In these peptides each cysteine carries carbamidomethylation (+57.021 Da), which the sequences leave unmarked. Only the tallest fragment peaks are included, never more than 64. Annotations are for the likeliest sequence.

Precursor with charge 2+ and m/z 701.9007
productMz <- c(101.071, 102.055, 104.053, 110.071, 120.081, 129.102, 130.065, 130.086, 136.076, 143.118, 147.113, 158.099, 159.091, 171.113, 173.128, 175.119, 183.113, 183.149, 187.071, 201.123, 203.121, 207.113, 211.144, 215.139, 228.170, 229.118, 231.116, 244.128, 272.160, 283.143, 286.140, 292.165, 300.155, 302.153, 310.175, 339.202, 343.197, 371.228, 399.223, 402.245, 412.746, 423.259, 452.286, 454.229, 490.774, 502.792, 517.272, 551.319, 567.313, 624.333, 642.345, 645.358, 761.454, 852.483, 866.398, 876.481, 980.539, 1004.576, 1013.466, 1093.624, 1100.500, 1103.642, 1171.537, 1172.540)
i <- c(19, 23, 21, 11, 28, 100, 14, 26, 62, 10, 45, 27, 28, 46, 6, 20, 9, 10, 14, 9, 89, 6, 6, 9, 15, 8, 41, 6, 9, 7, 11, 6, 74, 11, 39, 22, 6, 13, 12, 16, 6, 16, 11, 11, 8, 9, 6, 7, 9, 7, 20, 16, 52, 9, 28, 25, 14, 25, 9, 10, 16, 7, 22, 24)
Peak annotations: 147.113 -> y1, 310.175 -> y2, 423.259 -> y3, 551.319 -> y4, 761.454 -> y6, 876.481 -> y7, 1004.576 -> y8, 502.792 -> y8^2+, 1103.642 -> y9, 645.358 -> y11^2+, 171.113 -> b2, 300.155 -> b3, 399.223 -> b4, 642.345 -> b6, 852.483 -> b8, 980.539 -> b9, 490.774 -> b9^2+, 1093.624 -> b10, 129.102 -> y1-18, 130.086 -> y1-17, 292.165 -> y2-18, 624.333 -> b6-18, 143.118 -> a2, 272.160 -> a3, 371.228 -> a4, 183.149 -> PL-28 internal, 187.071 -> GE internal, 201.123 -> EV-28 internal, 211.144 -> PL internal, 228.170 -> VK internal, 229.118 -> EV internal, 244.128 -> KD internal, 286.140 -> GEV internal, 339.202 -> PLQ internal, 343.197 -> VKD internal, 452.286 -> PLQL internal, 454.229 -> DPLQ internal, 101.071 -> imm Q, 102.055 -> imm E, 136.076 -> imm Y
Top hit: LGEVKDPLQLYK [99%]
Modifications: none
Chemical formula: C65H107N15O19
Calculated mass: 1401.7868 Da
Mass error: +0.1 ppm
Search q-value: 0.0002
Organism: Coprothermobacter proteolyticus
Order taken from the database: P7-L8

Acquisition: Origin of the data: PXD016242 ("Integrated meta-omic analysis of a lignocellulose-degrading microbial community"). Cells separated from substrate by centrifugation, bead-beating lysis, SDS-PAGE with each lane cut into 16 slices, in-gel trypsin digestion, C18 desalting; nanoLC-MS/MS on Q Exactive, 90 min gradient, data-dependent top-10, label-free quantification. Sample conditions: organism: SEM1b microbial consortium (Ruminiclostridium thermocellum, Coprothermobacter proteolyticus, Methanothermobacter thermautotrophicus and others); material: cells from culture; medium: spruce cellulose medium; time: 13 h. The proteins were cleaved with trypsin. Acquisition details: instrument Q Exactive, fragmentation HCD.